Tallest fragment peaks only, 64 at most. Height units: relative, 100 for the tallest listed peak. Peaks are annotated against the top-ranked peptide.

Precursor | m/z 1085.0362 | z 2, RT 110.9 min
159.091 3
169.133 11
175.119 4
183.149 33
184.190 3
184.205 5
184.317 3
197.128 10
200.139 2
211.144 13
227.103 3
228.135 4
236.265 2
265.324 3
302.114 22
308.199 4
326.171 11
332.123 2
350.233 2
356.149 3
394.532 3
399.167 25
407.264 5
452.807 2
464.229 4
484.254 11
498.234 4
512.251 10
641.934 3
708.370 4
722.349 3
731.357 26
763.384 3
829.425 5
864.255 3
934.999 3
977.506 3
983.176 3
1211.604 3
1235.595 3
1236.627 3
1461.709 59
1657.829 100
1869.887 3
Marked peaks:
y14	1657.829
y12	1461.709
PI-CO internal	183.149
y12²⁺	731.357
b3	399.167
b2	302.114
PI internal	211.144
DPI internal	326.171
a4	484.254
PV-CO internal	169.133
PV internal	197.128
b4	512.251
PIPV internal	407.264
y14²⁺	829.425
b6	708.370
y4	464.229
y1	175.119
PIP internal	308.199
y12-H2O²⁺	722.349
PE internal	227.103
Imm-W	159.091
Suggested sequence: WDPIPVPEEELTWITGMR [confident, 99%]
Theoretical neutral mass: 2168.0612 Da; Error: -1.6 ppm; Protein match: Homogentisate 1,2-dioxygenase (Pden_0913, A1B0I0); Species: Paracoccus denitrificans; Order taken from the database: W1-D2, P5-V6, P7-I14, T15-M17

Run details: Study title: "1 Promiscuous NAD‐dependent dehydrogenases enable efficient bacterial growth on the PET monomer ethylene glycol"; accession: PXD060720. The specimen is from Paracoccus denitrificans SD1. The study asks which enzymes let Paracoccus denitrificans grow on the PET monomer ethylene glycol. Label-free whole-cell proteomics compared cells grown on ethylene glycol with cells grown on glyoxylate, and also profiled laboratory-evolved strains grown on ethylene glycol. Experimental condition: material: cells. Proteolytic enzyme: trypsin. Which instrument and fragmentation? Orbitrap Exploris 480 and HCD.